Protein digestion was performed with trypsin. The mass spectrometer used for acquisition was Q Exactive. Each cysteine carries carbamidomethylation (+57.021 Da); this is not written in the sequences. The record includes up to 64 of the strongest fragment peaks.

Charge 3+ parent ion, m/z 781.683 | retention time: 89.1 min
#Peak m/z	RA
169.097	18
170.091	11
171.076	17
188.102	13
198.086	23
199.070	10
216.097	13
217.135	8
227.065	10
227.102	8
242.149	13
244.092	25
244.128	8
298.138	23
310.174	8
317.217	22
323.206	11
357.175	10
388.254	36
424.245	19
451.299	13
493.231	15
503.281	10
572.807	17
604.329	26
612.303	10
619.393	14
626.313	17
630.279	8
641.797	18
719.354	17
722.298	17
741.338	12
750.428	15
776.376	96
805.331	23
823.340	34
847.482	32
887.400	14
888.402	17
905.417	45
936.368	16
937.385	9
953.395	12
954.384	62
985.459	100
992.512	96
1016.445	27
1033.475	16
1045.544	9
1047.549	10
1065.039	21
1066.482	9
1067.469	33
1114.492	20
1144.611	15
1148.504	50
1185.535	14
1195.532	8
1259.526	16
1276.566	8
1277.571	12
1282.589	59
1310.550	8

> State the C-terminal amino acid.
The residue is lysine (K).

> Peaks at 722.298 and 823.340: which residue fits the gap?
The separation is 101.042, consistent with threonine (T) at residue mass 101.048.

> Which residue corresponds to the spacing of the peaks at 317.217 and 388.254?
The gap is 71.037, which matches alanine (A), residue mass 71.037.

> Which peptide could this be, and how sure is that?
KDQ(+0.98)EGYTMLQDQEGDTDAGLK [90%]

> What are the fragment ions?
776.38 y_8, 954.38 b_8, 1148.50 y_11, 905.42 y_9, 388.25 y_4, 823.34 b_7, 1067.47 b_9, 1016.45 y_10-NH3, 604.33 y_6, 244.09 QD internal, 805.33 b_7-H2O, 317.22 y_3, 722.30 b_6, 719.35 y_7, 1259.53 y_12-NH3, 1033.48 y_10, 936.37 b_8-H2O, 887.40 y_9-H2O, 242.15 LQ internal, 216.10 QD-CO internal, 1277.57 y_12 isotope, 503.28 y_5, 357.18 LQD internal, 1276.57 y_12, 244.13 b_2, 1195.53 b_10, 1310.55 b_11, 227.10 b_2-NH3

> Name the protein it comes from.
Microtubule-associated protein tau (MAPT, P57786, Macaca mulatta), residues 24 to 44 (shared; other genes: 1).

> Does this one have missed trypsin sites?
The number of missed sites is 1: after K1.